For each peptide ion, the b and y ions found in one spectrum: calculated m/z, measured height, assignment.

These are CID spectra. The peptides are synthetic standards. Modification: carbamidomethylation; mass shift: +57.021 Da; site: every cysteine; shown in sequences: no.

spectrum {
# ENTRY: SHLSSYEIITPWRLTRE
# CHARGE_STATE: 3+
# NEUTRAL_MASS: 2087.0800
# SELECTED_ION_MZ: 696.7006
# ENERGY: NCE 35
[932.502,1000] [y15^2+]|[875.960,742] [y14^2+]|[832.444,147] [y13^2+]|
[225.098,84] [b2]|[788.928,82] [y12^2+]|[642.875,73] [y10^2+]|
[338.158,68] [b6^2+]|[338.182,68] [b3]|[675.310,53] [b6]|
[674.394,45] [y5]|[529.791,36] [y8^2+]|[707.396,32] [y11^2+]|
[707.854,32] [b12^2+]|[586.333,24] [y9^2+]|[804.352,24] [b7]|
[566.288,20] [b10^2+]|[614.814,18] [b11^2+]|[917.436,16] [b8]|
[479.267,16] [y7^2+]|[425.214,13] [b4]|[860.474,12] [y6]|
[785.904,11] [b13^2+]|[1030.520,10] [b9]|[518.293,10] [y4]|
[842.446,9] [b14^2+]|[512.246,8] [b5]|[957.526,8] [y7]|
[1131.568,6] [b10]|[459.222,5] [b8^2+]|[1058.574,4] [y8]|
[405.209,4] [y3]|[1228.621,2] [b11]|[213.111,1] [b4^2+]|
[1171.658,1] [y9]|[304.162,1] [y2]|[1750.912,1] [y14]|
[203.108,1] [y3^2+]|[1413.785,1] [y11]
}

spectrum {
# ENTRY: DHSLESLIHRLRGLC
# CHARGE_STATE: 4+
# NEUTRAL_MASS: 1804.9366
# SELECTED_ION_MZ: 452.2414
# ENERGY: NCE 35
[512.795,1000] [y8^2+]|[612.853,923] [y10^2+]|[408.905,630] [y10^3+]|
[569.337,357] [y9^2+]|[543.306,288] [b14^3+]|[669.284,209] [b6]|
[582.252,190] [b5]|[342.199,148] [y8^3+]|[518.624,147] [y13^3+]|
[379.894,137] [y9^3+]|[253.093,133] [b2]|[253.131,133] [y4^2+]|
[677.375,123] [y11^2+]|[651.352,118] [b11^2+]|[456.253,109] [y7^2+]|
[179.048,68] [y1]|[387.724,50] [y6^2+]|[782.368,50] [b7]|
[564.310,46] [y14^3+]|[340.125,45] [b3]|[304.505,41] [y7^3+]|
[291.630,37] [b5^2+]|[292.133,37] [y2]|[391.688,33] [b7^2+]|
[335.146,32] [b6^2+]|[489.614,26] [y12^3+]|[434.570,26] [b11^3+]|
[505.255,25] [y4]|[505.611,25] [b13^3+]|[618.339,22] [y5]|
[516.759,12] [b9^2+]|[344.842,10] [b9^3+]|[396.876,8] [b10^3+]|
[349.154,6] [y3]|[227.108,6] [b4^2+]|[486.604,5] [b12^3+]|
[895.452,4] [b8]|[729.402,1] [b12^2+]|[774.440,1] [y6]|
[453.209,1] [b4]|[777.433,1] [y13^2+]|[127.050,1] [b2^2+]
}

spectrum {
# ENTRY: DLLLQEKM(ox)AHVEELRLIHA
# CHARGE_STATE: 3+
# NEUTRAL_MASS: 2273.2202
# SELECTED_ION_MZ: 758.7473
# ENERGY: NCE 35
[1024.564,1000] [b17^2+]|[967.020,506] [y16^2+]|[980.552,426] [y8]|
[910.478,362] [y15^2+]|[968.022,353] [b16^2+]|[846.448,300] [y14^2+]|
[781.927,292] [y13^2+]|[598.311,231] [b10^2+]|[647.845,229] [b11^2+]|
[342.202,209] [b3]|[911.480,170] [b15^2+]|[1079.621,166] [y9]|
[717.880,159] [y12^2+]|[722.467,159] [y6]|[1023.562,143] [y17^2+]|
[712.366,141] [b12^2+]|[712.388,141] [b6]|[851.510,120] [y7]|
[609.383,119] [y5]|[644.362,105] [y11^2+]|[455.286,90] [b4]|
[229.118,89] [b2]|[608.844,83] [y10^2+]|[227.114,83] [y2]|
[227.145,83] [y4^2+]|[540.314,64] [y9^2+]|[987.518,59] [b8]|
[1058.555,59] [b9]|[840.483,46] [b7]|[583.345,46] [b5]|
[453.282,37] [y4]|[1195.614,35] [b10]|[340.198,35] [y3]|
[833.429,34] [b14^2+]|[426.259,29] [y7^2+]|[1216.680,18] [y10]|
[494.263,18] [b8^2+]|[1093.094,15] [b18^2+]|[1287.717,12] [y11]|
[305.195,8] [y5^2+]|[1294.682,7] [b11]|[1423.725,4] [b12]|
[1434.752,3] [y12]|[1552.768,2] [b13]|[1562.847,1] [y13]
}

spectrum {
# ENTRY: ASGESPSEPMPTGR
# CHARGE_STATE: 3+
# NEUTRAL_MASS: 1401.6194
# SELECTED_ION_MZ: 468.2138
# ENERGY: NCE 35
[745.300,1000] [b8]|[329.671,650] [y6^2+]|[430.241,605] [y4]|
[345.140,179] [b4]|[432.173,175] [b5]|[658.334,165] [y6]|
[486.234,154] [y9^2+]|[842.353,144] [b9]|[529.750,143] [y10^2+]|
[973.393,117] [b10]|[529.225,99] [b6]|[622.782,87] [y12^2+]|
[616.257,75] [b7]|[215.624,74] [y4^2+]|[437.708,53] [y8^2+]|
[159.076,47] [b2]|[561.281,40] [y5]|[594.272,36] [y11^2+]|
[394.192,29] [y7^2+]|[666.298,21] [y13^2+]|[175.119,17] [y1]|
[333.188,17] [y3]|[787.377,10] [y7]|[232.140,6] [y2]|
[281.144,3] [y5^2+]|[167.098,2] [y3^2+]|[874.409,1] [y8]
}

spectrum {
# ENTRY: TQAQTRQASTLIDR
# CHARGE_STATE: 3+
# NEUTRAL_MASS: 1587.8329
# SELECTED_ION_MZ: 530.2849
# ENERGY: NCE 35
[680.371,1000] [y12^2+]|[644.852,201] [y11^2+]|[230.114,164] [b2]|
[704.394,120] [y6]|[443.230,115] [b8^2+]|[403.230,110] [y3]|
[580.823,100] [y10^2+]|[617.362,88] [y5]|[516.314,68] [y4]|
[486.746,49] [b9^2+]|[593.812,43] [b11^2+]|[775.431,38] [y7]|
[301.151,34] [b3]|[429.209,31] [b4]|[407.712,29] [b7^2+]|
[343.683,22] [b6^2+]|[744.400,21] [y13^2+]|[903.489,18] [y8]|
[885.454,16] [b8]|[686.358,15] [b6]|[290.146,15] [y2]|
[707.868,14] [b13^2+]|[175.119,13] [y1]|[352.701,11] [y6^2+]|
[650.354,10] [b12^2+]|[452.248,6] [y8^2+]|[388.219,5] [y7^2+]|
[309.184,5] [y5^2+]|[258.661,5] [y4^2+]|[537.270,4] [b10^2+]|
[202.119,3] [y3^2+]|[972.486,3] [b9]|[814.417,3] [b7]|
[1186.617,1] [b11]|[1073.533,1] [b10]
}

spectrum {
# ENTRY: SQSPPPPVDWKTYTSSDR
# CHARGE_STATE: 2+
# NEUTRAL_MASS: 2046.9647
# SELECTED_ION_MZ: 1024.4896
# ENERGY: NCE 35
[873.428,1000] [y15^2+]|[1143.543,277] [y9]|[916.944,205] [y16^2+]|
[824.902,193] [y14^2+]|[776.376,169] [y13^2+]|[1551.744,148] [y13]|
[1648.797,124] [y14]|[1454.691,60] [y12]|[905.436,59] [b9]|
[829.369,52] [y7]|[980.974,46] [y17^2+]|[1258.570,36] [y10]|
[1745.849,34] [y15]|[728.321,34] [y6]|[1873.860,32] [b17]|
[957.464,30] [y8]|[1483.722,25] [b13]|[1091.516,20] [b10]|
[565.258,17] [y5]|[790.409,14] [b8]|[1832.881,13] [y16]|
[464.210,10] [y4]|[1320.658,7] [b12]|[1584.769,7] [b14]|
[937.434,6] [b17^2+]|[497.235,6] [b5]|[836.404,5] [b15^2+]|
[1219.611,5] [b11]|[572.275,4] [y9^2+]|[594.288,4] [b6]|
[400.183,4] [b4]|[1357.638,4] [y11]|[691.341,3] [b7]|
[742.364,2] [b13^2+]|[1671.801,2] [b15]|[377.178,2] [y3]|
[610.309,2] [b11^2+]|[629.789,2] [y10^2+]|[679.323,1] [y11^2+]|
[879.920,1] [b16^2+]|[660.833,1] [b12^2+]|[792.888,1] [b14^2+]
}

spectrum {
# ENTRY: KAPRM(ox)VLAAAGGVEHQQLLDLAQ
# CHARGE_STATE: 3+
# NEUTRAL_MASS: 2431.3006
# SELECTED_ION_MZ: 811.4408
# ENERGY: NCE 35
[1143.623,1000] [b22^2+]|[1108.104,537] [b21^2+]|[1051.562,446] [b20^2+]|
[994.049,429] [b19^2+]|[775.402,256] [y15^2+]|[937.507,197] [b18^2+]|
[880.965,67] [b17^2+]|[752.906,48] [b15^2+]|[800.451,37] [y7]|
[1152.610,33] [y22^2+]|[672.393,32] [y6]|[513.300,31] [b10^2+]|
[559.309,28] [y5]|[619.856,28] [b13^2+]|[446.225,26] [y4]|
[541.811,26] [b11^2+]|[867.463,22] [y17^2+]|[570.321,21] [b12^2+]|
[1065.569,21] [y9]|[477.781,20] [b9^2+]|[928.510,20] [y8]|
[883.518,20] [b8]|[699.397,19] [b6]|[331.198,19] [y3]|
[684.377,18] [b14^2+]|[1068.565,15] [y20^2+]|[647.344,14] [y11^2+]|
[704.365,14] [y13^2+]|[675.854,14] [y12^2+]|[1025.592,14] [b10]|
[954.555,13] [b9]|[1082.614,11] [b11]|[600.329,10] [b5]|
[442.263,8] [b8^2+]|[1194.611,8] [y10]|[1407.723,7] [y13]|
[1139.635,7] [b12]|[406.744,7] [b7^2+]|[990.515,7] [y19^2+]|
[350.202,6] [b6^2+]|[1293.680,5] [y11]|[1478.760,4] [y14]|
[810.921,4] [y16^2+]|[1350.701,4] [y12]|[297.192,2] [b3]|
[453.293,2] [b4]|[533.288,2] [y9^2+]|[1238.704,1] [b13]|
[1367.746,1] [b14]|[227.150,1] [b4^2+]|[1874.006,1] [b18]|
[1620.834,1] [y16]
}

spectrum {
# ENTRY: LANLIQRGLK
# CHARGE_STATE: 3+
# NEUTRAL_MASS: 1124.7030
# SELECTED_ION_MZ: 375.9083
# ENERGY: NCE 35
[506.817,1000] [y9^2+]|[185.128,140] [b2]|[299.171,20] [b3]|
[412.255,15] [b4]|[601.378,9] [y5]|[714.462,8] [y6]|
[147.113,7] [y1]|[490.306,5] [b9^2+]|[525.340,5] [b5]|
[866.521,4] [b8]|[130.602,3] [y2^2+]|[317.218,3] [y3]|
[433.764,2] [b8^2+]|[405.253,2] [b7^2+]|[653.398,1] [b6]|
[260.197,1] [y2]|[159.113,1] [y3^2+]|[827.546,1] [y7]|
[237.163,1] [y4^2+]|[809.499,1] [b7]
}

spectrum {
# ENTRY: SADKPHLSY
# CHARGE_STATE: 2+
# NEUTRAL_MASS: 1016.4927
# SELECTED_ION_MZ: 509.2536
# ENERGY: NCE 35
[418.717,1000] [b8^2+]|[749.394,495] [b7]|[269.113,326] [y2]|
[636.310,266] [b6]|[859.431,253] [y7]|[616.309,219] [y5]|
[375.201,184] [b7^2+]|[430.219,168] [y7^2+]|[182.081,101] [y1]|
[744.404,95] [y6]|[465.738,82] [y8^2+]|[159.076,77] [b2]|
[274.103,68] [b3]|[382.197,66] [y3]|[836.426,35] [b8]|
[318.659,34] [b6^2+]|[372.706,33] [y6^2+]|[402.198,29] [b4]|
[499.251,22] [b5]|[519.256,13] [y4]|[930.468,3] [y8]
}

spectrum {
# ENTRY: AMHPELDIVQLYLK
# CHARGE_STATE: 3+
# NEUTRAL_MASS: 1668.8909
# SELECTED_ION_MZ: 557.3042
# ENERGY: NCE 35
[664.403,1000] [y5]|[762.400,856] [b13^2+]|[763.471,646] [y6]|
[907.434,625] [b8]|[705.858,464] [b12^2+]|[503.755,436] [b9^2+]|
[454.221,414] [b8^2+]|[536.344,374] [y4]|[382.239,360] [y6^2+]|
[423.260,274] [y3]|[794.350,273] [b7]|[624.326,206] [b11^2+]|
[438.781,181] [y7^2+]|[567.784,167] [b10^2+]|[332.705,120] [y5^2+]|
[397.679,108] [b7^2+]|[260.197,102] [y2]|[1006.503,82] [b9]|
[679.323,58] [b6]|[496.295,54] [y8^2+]|[876.555,44] [y7]|
[340.144,19] [b3]|[340.165,19] [b6^2+]|[566.239,14] [b5]|
[734.414,12] [y12^2+]|[991.582,10] [y8]|[1134.561,9] [b10]|
[1247.645,6] [b11]|[203.085,5] [b2]|[268.676,5] [y4^2+]|
[617.358,3] [y10^2+]|[799.934,3] [y13^2+]|[212.134,2] [y3^2+]|
[219.102,1] [b4^2+]
}

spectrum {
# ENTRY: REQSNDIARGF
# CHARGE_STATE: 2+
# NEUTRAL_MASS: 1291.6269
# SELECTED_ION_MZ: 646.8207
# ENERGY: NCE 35
[730.311,1000] [b6]|[563.330,988] [y5]|[564.281,341] [b10^2+]|
[535.771,302] [b9^2+]|[914.433,124] [b8]|[843.396,122] [b7]|
[615.284,47] [b5]|[1136.533,46] [y10]|[879.432,41] [y8]|
[1007.490,40] [y9]|[450.246,37] [y4]|[286.151,32] [b2]|
[414.210,24] [b3]|[678.357,23] [y6]|[379.209,21] [y3]|
[223.108,20] [y2]|[501.242,20] [b4]|[792.400,18] [y7]|
[504.249,11] [y9^2+]|[365.659,10] [b6^2+]|[440.220,5] [y8^2+]|
[422.201,4] [b7^2+]|[568.770,4] [y10^2+]|[457.720,2] [b8^2+]|
[339.682,2] [y6^2+]|[282.169,1] [y5^2+]|[308.146,1] [b5^2+]|
[1127.555,1] [b10]|[1070.534,1] [b9]
}

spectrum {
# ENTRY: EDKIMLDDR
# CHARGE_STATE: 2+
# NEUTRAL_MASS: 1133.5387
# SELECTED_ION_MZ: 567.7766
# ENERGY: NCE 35
[290.146,1000] [y2]|[649.297,698] [y5]|[503.255,663] [y8^2+]|
[845.407,570] [b7]|[445.742,550] [y7^2+]|[762.381,462] [y6]|
[518.257,388] [y4]|[175.119,241] [y1]|[486.256,229] [b4]|
[373.172,214] [b3]|[960.434,204] [b8]|[405.173,202] [y3]|
[245.077,143] [b2]|[890.476,141] [y7]|[617.296,121] [b5]|
[423.207,64] [b7^2+]|[325.152,64] [y5^2+]|[730.380,51] [b6]|
[1005.503,37] [y8]|[309.152,12] [b5^2+]
}

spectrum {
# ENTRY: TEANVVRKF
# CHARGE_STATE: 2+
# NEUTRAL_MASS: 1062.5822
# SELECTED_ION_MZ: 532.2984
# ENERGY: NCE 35
[417.253,1000] [y7^2+]|[833.499,440] [y7]|[549.351,402] [y4]|
[450.282,372] [y3]|[762.462,276] [y6]|[231.098,263] [b2]|
[770.416,183] [b7]|[648.419,177] [y5]|[449.759,164] [b8^2+]|
[515.246,152] [b5]|[302.135,93] [b3]|[416.178,89] [b4]|
[294.181,81] [y2]|[898.510,69] [b8]|[381.735,45] [y6^2+]|
[166.086,41] [y1]|[614.314,27] [b6]|[324.713,13] [y5^2+]
}